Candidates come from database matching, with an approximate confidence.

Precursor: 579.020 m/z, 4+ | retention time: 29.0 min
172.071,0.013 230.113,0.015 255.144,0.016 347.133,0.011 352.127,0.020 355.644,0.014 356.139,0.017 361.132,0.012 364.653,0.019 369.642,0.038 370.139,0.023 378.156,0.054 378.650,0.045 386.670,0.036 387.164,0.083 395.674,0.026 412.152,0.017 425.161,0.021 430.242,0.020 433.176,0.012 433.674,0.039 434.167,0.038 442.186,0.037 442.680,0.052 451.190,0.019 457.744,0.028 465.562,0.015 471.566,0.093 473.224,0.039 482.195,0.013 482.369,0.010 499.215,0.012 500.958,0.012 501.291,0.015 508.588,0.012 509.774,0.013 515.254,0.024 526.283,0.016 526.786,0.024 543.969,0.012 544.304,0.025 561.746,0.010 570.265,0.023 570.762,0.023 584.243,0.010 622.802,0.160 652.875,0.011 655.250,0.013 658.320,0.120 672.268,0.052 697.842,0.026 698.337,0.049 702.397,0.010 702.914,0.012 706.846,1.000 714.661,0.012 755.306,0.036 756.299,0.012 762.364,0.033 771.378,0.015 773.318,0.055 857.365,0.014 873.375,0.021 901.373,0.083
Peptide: GNDRDNTQPASQDREAQSAPR (prob. 90%)
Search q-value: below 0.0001
From protein: Transcription termination factor Rho (rho, C0CU40)
Fragment matches: 172.07 [b2], 230.11 [internal TQ], 255.14 [y2-NH3], 378.16 [b7-H2O^2], 378.65 [b7-NH3^2], 387.16 [b7^2], 430.24 [y4], 442.19 [b8-H2O^2], 442.68 [b8-NH3^2], 451.19 [b8^2], 457.74 [y8^2], 471.57 [y13^3], 499.22 [internal PASQD], 515.25 [y9^2], 622.80 [y11^2], 658.32 [y12^2], 672.27 [b6], 697.84 [y13-H2O^2], 698.34 [y13-NH3^2], 706.85 [y13^2], 714.66 [y19^3], 755.31 [b7-H2O], 762.36 [y14-NH3^2], 773.32 [b7], 873.38 [a8], 901.37 [b8]

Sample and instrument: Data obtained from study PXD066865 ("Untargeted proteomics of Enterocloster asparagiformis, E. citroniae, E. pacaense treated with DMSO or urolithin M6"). Digested with trypsin. Instrument: Orbitrap Fusion.